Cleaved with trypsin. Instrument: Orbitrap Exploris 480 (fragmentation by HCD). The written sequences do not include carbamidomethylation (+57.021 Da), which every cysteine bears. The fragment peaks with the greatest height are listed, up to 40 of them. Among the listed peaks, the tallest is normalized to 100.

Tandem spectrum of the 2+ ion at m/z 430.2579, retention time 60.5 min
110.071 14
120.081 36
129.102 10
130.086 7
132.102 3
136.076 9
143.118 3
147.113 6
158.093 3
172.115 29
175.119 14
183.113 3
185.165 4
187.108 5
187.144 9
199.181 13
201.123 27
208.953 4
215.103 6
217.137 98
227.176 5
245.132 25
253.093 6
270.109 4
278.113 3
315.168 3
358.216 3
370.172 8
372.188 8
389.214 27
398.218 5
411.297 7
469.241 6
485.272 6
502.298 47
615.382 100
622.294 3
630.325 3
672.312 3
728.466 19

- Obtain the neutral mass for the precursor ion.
  858.501 Da, which is the difference m/z − 1.00728 multiplied by 2.

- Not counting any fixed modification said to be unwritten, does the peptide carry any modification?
  The answer is no.

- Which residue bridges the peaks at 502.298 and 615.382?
  Gap of 113.084 observed, consistent with residue mass 113.084 for leucine or isoleucine (L/I).

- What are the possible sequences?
  MILNQLK
Confidence: fairly confident

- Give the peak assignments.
  y1: 147.113
y4: 502.298
y5: 615.382
y6: 728.466
b2: 245.132
b3: 358.216
y1-18: 129.102
y1-17: 130.086
y4-17: 485.272
a2: 217.137
internal IL-28: 199.181
internal IL: 227.176

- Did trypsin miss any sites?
  The peptide contains none.

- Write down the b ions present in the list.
  b2 and b3.

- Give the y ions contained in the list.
  y1, y4, y5 and y6.

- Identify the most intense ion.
  m/z 615.382 corresponds to y5, i.e. the last 5 residues (LNQLK), charge 1+.